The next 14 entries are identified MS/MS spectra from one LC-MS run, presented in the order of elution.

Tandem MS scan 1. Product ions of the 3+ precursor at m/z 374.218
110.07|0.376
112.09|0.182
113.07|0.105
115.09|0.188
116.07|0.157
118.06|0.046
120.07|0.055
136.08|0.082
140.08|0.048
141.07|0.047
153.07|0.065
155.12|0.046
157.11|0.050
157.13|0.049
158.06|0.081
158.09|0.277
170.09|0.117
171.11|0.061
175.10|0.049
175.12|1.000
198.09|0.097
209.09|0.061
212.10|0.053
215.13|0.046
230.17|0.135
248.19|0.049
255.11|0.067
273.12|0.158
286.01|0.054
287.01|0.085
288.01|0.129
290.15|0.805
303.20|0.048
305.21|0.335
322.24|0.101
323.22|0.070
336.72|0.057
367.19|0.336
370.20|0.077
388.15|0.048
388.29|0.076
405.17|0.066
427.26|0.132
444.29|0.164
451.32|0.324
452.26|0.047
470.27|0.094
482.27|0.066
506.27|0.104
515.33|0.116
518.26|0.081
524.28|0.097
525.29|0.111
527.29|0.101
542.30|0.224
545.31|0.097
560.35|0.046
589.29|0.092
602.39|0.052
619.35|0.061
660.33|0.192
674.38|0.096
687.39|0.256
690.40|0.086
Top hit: [TMTpro]-RAALDDR
Confidence in the match: high, 99%
Also possible: none found
Bonds covered: 6 of 6 | Source protein: Scaffold attachment factor B1 (Safb, D3YXK2) | Location: 751-757
Ion assignments: {"112.09": "immonium R-NH3", "157.11": "y1-H2O", "158.09": "y1-NH3", "175.12": "y1", "273.12": "y2-NH3", "290.15": "y2", "305.21": "intact tag", "388.15": "y3-NH3", "405.17": "y3", "515.33": "b2-NH3", "518.26": "y4", "589.29": "y5", "660.33": "y6"}

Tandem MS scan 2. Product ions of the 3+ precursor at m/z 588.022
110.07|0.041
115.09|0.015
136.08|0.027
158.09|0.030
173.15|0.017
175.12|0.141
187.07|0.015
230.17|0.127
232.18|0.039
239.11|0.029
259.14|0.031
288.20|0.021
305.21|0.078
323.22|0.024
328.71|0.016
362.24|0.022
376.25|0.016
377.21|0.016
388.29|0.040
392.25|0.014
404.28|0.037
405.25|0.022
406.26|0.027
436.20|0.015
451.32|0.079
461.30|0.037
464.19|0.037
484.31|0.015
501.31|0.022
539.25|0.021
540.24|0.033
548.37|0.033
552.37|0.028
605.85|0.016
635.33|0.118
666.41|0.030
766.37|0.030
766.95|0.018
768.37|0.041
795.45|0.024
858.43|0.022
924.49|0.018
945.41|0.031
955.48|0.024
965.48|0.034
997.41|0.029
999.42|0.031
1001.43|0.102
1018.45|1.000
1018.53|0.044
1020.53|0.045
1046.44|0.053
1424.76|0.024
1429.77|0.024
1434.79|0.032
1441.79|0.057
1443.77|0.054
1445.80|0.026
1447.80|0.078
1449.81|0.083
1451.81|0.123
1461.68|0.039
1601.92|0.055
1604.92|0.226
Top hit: [TMTpro]-TK[TMTpro]EENTK[TMTpro]
Confidence in the match: fairly high, 90%
Also possible: none found
Bonds covered: 6 of 6 | Source protein: RNA polymerase II-associated protein 3 (Rpap3, Q9D706) | Location: 77-83
Ion assignments: {"305.21": "intact tag", "406.26": "b1", "451.32": "y1", "484.31": "b3^2", "552.37": "y2", "605.85": "b5^2", "666.41": "y3", "795.45": "y4", "924.49": "y5"}

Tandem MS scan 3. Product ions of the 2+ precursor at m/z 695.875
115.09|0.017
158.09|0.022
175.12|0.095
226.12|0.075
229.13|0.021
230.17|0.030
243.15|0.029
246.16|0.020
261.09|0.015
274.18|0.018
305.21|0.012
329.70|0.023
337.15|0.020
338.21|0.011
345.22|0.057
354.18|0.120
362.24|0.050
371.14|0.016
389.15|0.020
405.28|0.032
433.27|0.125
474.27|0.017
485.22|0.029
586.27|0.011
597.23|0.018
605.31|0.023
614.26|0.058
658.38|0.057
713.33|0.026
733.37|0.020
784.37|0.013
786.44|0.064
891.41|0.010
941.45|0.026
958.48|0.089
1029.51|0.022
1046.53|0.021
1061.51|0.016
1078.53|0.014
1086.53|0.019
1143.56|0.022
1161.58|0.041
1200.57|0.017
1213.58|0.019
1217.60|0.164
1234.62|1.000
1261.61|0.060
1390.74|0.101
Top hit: [TMTpro]-GAPQQMEVAR
Confidence in the match: high, 99%
Also possible: none found
Bonds covered: 8 of 9 | Source protein: Far upstream element (FUSE) binding protein 3 (Fubp3, Q3TIX6) | Location: 409-418
Ion assignments: {"158.09": "y1-NH3", "175.12": "y1", "229.13": "y2-NH3", "246.16": "y2", "305.21": "intact tag", "345.22": "y3", "354.18": "internal PQQ", "362.24": "b1", "371.14": "internal QME-H2O", "389.15": "internal QME", "405.28": "a2", "433.27": "b2", "474.27": "y4", "485.22": "internal PQQM", "605.31": "y5", "614.26": "internal PQQME", "658.38": "b4", "713.33": "internal PQQMEV", "733.37": "y6", "786.44": "b5", "941.45": "y8-NH3", "958.48": "y8", "1029.51": "y9", "1046.53": "b7", "1390.74": "p"}

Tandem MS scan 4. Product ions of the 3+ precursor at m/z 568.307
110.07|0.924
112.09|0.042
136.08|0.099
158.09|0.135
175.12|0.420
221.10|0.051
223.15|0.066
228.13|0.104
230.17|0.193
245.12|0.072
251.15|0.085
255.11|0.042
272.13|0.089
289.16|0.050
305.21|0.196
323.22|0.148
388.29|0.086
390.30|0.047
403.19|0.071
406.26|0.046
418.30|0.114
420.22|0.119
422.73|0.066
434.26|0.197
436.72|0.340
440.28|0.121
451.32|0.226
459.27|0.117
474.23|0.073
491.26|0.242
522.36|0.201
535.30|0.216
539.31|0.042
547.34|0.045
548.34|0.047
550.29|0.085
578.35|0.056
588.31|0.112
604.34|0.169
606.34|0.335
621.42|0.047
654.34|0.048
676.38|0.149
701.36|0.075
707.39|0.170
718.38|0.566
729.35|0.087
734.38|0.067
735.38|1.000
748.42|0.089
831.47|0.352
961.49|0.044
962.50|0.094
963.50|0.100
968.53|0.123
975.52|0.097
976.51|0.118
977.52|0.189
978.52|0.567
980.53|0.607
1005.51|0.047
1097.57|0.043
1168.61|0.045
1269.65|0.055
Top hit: [TMTpro]-ETAEHLNLAGTSR
Confidence in the match: high, 99%
Also possible: none found
Bonds covered: 10 of 12 | Source protein: Liprin-beta-1 (Ppfibp1, Q8C8U0) | Location: 510-522
Ion assignments: {"110.07": "immonium H", "112.09": "immonium R-NH3", "158.09": "y1-NH3", "175.12": "y1", "223.15": "internal HL-CO", "228.13": "internal LN", "245.12": "y2-NH3", "251.15": "internal HL", "305.21": "intact tag", "403.19": "y4-NH3", "406.26": "a1", "420.22": "y4", "434.26": "b1", "436.72": "b5^2", "474.23": "y5-NH3", "491.26": "y5", "535.30": "b2", "550.29": "b7^2", "578.35": "a3", "604.34": "y6", "606.34": "b3", "701.36": "y7-NH3", "707.39": "a4", "718.38": "y7", "735.38": "b4", "831.47": "y8", "968.53": "y9", "1097.57": "y10", "1168.61": "y11", "1269.65": "y12"}

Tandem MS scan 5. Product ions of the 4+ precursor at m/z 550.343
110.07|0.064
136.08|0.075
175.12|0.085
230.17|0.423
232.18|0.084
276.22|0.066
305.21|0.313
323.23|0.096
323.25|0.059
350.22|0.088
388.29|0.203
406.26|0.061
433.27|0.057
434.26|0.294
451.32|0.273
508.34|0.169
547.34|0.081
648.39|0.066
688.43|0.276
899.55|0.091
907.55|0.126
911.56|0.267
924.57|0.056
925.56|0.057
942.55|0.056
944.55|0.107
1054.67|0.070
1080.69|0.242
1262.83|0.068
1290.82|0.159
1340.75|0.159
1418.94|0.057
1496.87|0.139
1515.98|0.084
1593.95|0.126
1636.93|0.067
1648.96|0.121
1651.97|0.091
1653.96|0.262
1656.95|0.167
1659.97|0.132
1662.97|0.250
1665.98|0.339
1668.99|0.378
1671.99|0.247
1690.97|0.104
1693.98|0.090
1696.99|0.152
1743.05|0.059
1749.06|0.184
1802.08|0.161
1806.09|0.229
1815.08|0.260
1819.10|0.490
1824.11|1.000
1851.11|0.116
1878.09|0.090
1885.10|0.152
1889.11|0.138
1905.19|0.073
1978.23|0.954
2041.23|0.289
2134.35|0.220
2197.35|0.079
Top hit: [TMTpro]-EITK[TMTpro]PLRPM[Oxidation]GK[TMTpro]
Confidence in the match: fairly high, 90%
Also possible: none found
Bonds covered: 7 of 10 | Source protein: Eukaryotic translation initiation factor 4 gamma 1 (Eif4g1, Q6NZJ6) | Location: 1361-1371
Ion assignments: {"305.21": "intact tag", "406.26": "a1", "434.26": "b1", "451.32": "y1", "508.34": "y2", "547.34": "b2", "648.39": "b3", "688.43": "y4-CH4SO", "1054.67": "y7-CH4SO", "1080.69": "b4", "1262.83": "a6", "1290.82": "b6"}

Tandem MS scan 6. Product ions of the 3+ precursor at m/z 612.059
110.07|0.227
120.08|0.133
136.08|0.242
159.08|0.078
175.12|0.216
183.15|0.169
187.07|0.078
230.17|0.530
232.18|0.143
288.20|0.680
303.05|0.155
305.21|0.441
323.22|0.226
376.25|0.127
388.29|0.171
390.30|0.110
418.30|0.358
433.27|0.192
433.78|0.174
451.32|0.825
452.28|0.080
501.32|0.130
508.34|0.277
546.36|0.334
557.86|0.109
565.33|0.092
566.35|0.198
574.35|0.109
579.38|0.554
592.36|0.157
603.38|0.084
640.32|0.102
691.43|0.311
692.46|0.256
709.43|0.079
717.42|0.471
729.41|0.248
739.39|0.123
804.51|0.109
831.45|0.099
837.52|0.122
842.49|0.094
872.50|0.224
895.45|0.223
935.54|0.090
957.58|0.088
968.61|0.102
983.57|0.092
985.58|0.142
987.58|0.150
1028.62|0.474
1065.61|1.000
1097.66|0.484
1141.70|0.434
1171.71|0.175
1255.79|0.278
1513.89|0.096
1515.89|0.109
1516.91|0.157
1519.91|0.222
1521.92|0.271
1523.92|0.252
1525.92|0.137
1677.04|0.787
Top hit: [TMTpro]-K[TMTpro]EYLIAGK[TMTpro]
Confidence in the match: high, 99%
Also possible: none found
Bonds covered: 6 of 7 | Source protein: Metalloproteinase inhibitor 2 (Timp2, P25785) | Location: 108-115
Ion assignments: {"136.08": "immonium Y", "305.21": "intact tag", "433.78": "b2^2", "451.32": "y1", "508.34": "y2", "579.38": "y3", "692.46": "y4", "968.61": "y6", "1097.66": "y7", "1255.79": "b5"}

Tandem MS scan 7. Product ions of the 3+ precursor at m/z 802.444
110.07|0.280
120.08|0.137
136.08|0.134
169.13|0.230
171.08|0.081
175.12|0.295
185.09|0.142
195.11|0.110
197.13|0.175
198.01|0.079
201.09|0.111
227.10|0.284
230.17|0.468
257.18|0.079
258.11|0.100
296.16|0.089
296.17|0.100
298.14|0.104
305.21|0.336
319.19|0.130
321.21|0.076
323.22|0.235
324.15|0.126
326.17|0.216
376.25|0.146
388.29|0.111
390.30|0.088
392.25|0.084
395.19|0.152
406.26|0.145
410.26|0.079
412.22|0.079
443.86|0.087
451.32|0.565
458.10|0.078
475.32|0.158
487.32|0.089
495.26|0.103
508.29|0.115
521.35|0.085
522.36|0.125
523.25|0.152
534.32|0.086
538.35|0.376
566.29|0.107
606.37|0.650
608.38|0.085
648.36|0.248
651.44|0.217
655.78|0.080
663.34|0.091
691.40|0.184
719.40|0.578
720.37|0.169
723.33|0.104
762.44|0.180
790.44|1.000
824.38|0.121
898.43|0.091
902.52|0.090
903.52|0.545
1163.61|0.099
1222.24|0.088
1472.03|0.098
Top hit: [TMTpro]-TQGGAALPPEAQAEELSK[TMTpro]
Confidence in the match: high, 99%
Also possible: none found
Bonds covered: 9 of 17 | Source protein: Golgb1 protein (Golgb1, B2RWW2) | Location: 119-136
Ion assignments: {"298.14": "internal PEA", "305.21": "intact tag", "324.15": "internal PPE", "395.19": "internal PPEA", "406.26": "b1", "451.32": "y1", "523.25": "internal PPEAQ", "534.32": "b2", "538.35": "y2", "648.36": "b4", "651.44": "y3", "691.40": "a5", "719.40": "b5", "762.44": "a6", "790.44": "b6", "903.52": "b7"}

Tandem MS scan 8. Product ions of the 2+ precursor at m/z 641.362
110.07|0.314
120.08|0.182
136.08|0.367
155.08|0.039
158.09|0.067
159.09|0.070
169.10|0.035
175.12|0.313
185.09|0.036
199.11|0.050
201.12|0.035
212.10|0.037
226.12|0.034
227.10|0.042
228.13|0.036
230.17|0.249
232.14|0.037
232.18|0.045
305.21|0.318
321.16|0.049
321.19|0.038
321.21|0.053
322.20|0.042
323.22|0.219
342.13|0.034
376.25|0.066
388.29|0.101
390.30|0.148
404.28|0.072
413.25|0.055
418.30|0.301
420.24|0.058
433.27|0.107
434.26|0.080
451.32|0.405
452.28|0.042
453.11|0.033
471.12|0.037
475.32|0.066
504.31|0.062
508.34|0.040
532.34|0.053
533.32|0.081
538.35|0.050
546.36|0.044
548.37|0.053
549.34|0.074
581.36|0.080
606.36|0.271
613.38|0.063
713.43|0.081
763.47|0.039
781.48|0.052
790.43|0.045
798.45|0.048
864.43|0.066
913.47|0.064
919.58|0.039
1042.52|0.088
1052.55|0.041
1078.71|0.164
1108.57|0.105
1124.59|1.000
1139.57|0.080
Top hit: [TMTpro]-IYLSYYR
Confidence in the match: fairly high, 85%
Also possible: other (very low, 15%)
Bonds covered: 4 of 6 | Source protein: Vacuolar protein sorting-associated protein 52 homolog (Vps52, Q8C754) | Location: 295-301
Ion assignments: {"136.08": "immonium Y", "158.09": "y1-NH3", "175.12": "y1", "305.21": "intact tag", "321.16": "y2-NH3", "390.30": "a1", "418.30": "b1", "581.36": "b2", "763.47": "b4-H2O", "781.48": "b4", "864.43": "y6"}

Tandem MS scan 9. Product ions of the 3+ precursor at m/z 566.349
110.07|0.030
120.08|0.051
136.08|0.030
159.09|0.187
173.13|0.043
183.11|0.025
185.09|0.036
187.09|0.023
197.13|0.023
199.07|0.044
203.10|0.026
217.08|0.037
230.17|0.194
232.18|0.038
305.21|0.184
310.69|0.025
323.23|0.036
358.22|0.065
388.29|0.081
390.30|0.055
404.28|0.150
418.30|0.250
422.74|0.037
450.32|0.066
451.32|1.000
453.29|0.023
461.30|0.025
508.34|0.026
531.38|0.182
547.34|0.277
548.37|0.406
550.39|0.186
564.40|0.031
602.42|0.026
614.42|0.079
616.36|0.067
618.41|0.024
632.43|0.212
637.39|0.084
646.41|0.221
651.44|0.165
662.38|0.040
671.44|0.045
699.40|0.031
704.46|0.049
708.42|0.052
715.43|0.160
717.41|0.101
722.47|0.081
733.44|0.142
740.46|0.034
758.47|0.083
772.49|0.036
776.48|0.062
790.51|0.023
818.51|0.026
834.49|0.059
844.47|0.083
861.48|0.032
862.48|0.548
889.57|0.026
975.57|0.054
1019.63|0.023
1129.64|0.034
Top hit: [TMTpro]-LEVSELATVK[TMTpro]
Confidence in the match: high, 99%
Also possible: none found
Bonds covered: 9 of 9 | Source protein: Transcriptional regulator ATRX (Atrx, Q61687) | Location: 1636-1645
Ion assignments: {"199.07": "internal SE-H2O", "217.08": "internal SE", "305.21": "intact tag", "390.30": "a1", "418.30": "b1", "451.32": "y1", "547.34": "b2", "550.39": "y2", "618.41": "a3", "646.41": "b3", "651.44": "y3", "704.46": "y4-H2O", "715.43": "b4-H2O", "722.47": "y4", "733.44": "b4", "834.49": "a5", "844.47": "b5-H2O", "862.48": "b5", "975.57": "b6", "1129.64": "b8-H2O"}
Probably co-isolated: [TMTpro]-LIASSLVAGEK[TMTpro], charge 3, m/z 566.02; its peaks: b2 531.38, b3 602.42, y4 708.42, b5 776.48, b6 889.57

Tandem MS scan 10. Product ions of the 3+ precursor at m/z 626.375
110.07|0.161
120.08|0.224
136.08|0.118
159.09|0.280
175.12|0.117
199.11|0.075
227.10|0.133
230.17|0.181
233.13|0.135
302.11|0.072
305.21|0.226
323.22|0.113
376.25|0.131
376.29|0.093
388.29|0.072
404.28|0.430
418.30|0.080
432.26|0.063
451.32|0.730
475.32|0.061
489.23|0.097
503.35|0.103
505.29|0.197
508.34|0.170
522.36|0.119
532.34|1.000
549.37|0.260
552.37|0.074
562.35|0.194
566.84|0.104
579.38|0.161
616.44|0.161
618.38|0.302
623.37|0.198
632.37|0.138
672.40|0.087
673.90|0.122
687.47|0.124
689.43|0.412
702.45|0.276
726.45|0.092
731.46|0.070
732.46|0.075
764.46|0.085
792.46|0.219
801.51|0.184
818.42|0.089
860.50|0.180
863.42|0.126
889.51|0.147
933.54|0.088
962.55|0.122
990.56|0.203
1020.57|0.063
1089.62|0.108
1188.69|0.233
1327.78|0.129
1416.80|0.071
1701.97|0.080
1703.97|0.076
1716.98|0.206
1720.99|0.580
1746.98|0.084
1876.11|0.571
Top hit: [TMTpro]-RLDVVTGSLTVLSGR
Confidence in the match: high, 99%
Also possible: none found
Bonds covered: 10 of 14 | Source protein: EMILIN-1 (Emilin1, Q99K41) | Location: 369-383
Ion assignments: {"175.12": "y1", "305.21": "intact tag", "432.26": "y4", "566.84": "b8^2", "632.37": "y6", "672.40": "b3-NH3", "673.90": "b10^2", "689.43": "b3", "889.51": "y9", "990.56": "y10", "1089.62": "y11", "1188.69": "y12", "1416.80": "y14"}

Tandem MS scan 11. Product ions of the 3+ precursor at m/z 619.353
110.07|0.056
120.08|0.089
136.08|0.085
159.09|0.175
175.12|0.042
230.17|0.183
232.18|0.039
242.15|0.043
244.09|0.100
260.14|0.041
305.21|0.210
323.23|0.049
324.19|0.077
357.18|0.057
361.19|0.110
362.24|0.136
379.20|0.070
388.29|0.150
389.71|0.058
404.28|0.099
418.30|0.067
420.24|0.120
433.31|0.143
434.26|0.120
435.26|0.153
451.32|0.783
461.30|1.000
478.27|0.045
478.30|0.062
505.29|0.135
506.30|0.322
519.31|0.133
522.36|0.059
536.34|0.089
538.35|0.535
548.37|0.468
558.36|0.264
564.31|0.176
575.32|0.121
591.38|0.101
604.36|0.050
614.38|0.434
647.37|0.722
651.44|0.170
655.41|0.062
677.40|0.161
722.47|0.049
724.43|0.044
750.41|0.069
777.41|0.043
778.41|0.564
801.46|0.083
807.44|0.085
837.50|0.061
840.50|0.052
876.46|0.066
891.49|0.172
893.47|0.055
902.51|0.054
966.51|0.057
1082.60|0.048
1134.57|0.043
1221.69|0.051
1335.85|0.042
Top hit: [TMTpro]-DVQMLQDAISK[TMTpro]
Confidence in the match: high, 99%
Also possible: none found
Bonds covered: 10 of 10 | Source protein: Hsp90 co-chaperone Cdc37 (Cdc37, Q61081) | Location: 314-324
Ion assignments: {"305.21": "intact tag", "357.18": "internal LQD", "420.24": "b1", "433.31": "y1-H2O", "451.32": "y1", "519.31": "b2", "538.35": "y2", "647.37": "b3", "651.44": "y3", "722.47": "y4", "750.41": "a4", "778.41": "b4", "837.50": "y5", "891.49": "b5", "1134.57": "b7"}

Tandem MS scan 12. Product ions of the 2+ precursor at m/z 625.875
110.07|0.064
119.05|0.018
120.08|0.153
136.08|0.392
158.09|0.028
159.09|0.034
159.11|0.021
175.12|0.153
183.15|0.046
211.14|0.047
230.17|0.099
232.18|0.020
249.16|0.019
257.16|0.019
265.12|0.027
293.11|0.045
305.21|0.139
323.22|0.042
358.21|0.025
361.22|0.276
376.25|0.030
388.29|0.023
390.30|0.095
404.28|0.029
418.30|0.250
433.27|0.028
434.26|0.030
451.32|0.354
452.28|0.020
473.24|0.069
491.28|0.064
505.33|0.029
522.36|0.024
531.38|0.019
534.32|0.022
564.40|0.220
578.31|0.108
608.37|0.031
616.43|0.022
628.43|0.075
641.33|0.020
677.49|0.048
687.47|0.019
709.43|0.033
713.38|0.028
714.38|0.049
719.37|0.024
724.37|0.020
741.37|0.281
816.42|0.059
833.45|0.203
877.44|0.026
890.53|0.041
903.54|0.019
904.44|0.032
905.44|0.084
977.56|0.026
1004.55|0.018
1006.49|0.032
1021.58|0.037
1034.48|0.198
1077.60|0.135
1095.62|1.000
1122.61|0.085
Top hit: [TMTpro]-LPLFDSVR
Confidence in the match: fairly high, 95%
Also possible: none found
Bonds covered: 5 of 7
Ion assignments: {"120.08": "immonium F", "158.09": "y1-NH3", "175.12": "y1", "257.16": "y2-NH3", "305.21": "intact tag", "358.21": "internal PLF", "361.22": "y3", "390.30": "a1", "418.30": "b1", "473.24": "internal PLFD", "628.43": "b3", "719.37": "y6-NH3", "816.42": "y7-NH3", "833.45": "y7", "890.53": "b5", "977.56": "b6"}

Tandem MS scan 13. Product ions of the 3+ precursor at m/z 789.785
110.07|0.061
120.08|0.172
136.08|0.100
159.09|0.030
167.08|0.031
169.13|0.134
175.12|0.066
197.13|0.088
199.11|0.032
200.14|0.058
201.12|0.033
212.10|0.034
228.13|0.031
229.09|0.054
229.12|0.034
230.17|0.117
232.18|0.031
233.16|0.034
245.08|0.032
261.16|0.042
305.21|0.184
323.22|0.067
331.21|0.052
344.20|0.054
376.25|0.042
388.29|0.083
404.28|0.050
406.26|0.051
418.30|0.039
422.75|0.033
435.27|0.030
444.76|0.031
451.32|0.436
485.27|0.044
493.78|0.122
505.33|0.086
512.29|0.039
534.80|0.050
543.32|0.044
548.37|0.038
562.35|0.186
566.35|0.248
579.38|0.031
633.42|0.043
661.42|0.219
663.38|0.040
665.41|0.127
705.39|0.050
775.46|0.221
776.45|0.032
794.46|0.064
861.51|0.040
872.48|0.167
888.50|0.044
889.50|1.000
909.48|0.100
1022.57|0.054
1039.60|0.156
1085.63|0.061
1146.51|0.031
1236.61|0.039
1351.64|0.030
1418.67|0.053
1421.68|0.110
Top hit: [TMTpro]-TVGVNNPVFLLDEVDK[TMTpro]
Confidence in the match: high, 99%
Also possible: none found
Bonds covered: 13 of 15 | Source protein: Lon protease homolog 2, peroxisomal (Lonp2, Q9DBN5) | Location: 431-446
Ion assignments: {"120.08": "immonium F", "169.13": "internal PV-CO", "197.13": "internal PV", "201.12": "internal LD-CO", "212.10": "internal NP", "229.09": "internal NN", "229.12": "internal LD", "233.16": "internal FL-CO", "245.08": "internal DE", "261.16": "internal FL", "305.21": "intact tag", "344.20": "internal PVF", "406.26": "b1", "451.32": "y1", "505.33": "b2", "562.35": "b3", "566.35": "y2", "633.42": "a4", "661.42": "b4", "665.41": "y3", "775.46": "b5", "776.45": "y4-H2O", "794.46": "y4", "861.51": "a6", "872.48": "b6-NH3", "889.50": "b6", "909.48": "y5", "1022.57": "y6", "1085.63": "b8"}

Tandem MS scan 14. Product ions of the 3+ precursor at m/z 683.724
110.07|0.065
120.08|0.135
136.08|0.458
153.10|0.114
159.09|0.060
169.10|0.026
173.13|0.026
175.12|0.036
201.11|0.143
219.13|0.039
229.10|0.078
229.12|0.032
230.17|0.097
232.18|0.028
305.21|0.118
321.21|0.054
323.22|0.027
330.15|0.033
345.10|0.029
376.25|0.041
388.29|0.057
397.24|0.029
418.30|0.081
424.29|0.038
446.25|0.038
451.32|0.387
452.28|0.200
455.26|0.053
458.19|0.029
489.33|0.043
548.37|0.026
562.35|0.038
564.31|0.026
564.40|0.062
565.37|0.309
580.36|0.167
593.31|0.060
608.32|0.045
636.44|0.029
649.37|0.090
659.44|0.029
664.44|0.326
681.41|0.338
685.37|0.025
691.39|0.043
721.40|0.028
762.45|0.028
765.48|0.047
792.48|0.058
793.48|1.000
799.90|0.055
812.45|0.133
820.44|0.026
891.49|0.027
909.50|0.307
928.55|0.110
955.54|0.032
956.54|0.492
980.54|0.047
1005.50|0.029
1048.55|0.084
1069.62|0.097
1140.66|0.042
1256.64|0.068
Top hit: [TMTpro]-FLVEYIAPMTEK[TMTpro]
Confidence in the match: high, 99%
Also possible: none found
Bonds covered: 11 of 11
Ion assignments: {"120.08": "immonium F", "136.08": "immonium Y", "169.10": "internal AP", "201.11": "internal PM-CO", "229.10": "internal PM", "229.12": "internal VE", "305.21": "intact tag", "330.15": "internal PMT", "424.29": "a1", "446.25": "y5-H2O^2", "451.32": "y1", "452.28": "b1", "455.26": "y5^2", "562.35": "y2-H2O", "565.37": "b2", "580.36": "y2", "636.44": "a3", "664.44": "b3", "681.41": "y3", "765.48": "a4", "793.48": "b4", "812.45": "y4", "891.49": "y5-H2O", "909.50": "y5", "928.55": "a5", "956.54": "b5", "980.54": "y6", "1069.62": "b6", "1140.66": "b7"}

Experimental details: Source organism: Mus musculus. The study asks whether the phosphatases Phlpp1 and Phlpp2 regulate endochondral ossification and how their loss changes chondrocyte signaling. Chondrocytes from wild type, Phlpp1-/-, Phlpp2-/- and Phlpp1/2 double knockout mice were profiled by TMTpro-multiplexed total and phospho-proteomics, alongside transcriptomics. Sample details: material: chondrocytes; extract: total protein (unenriched); fraction: 06. Protein cleavage by trypsin. Mass spectrometer: Orbitrap Fusion Lumos.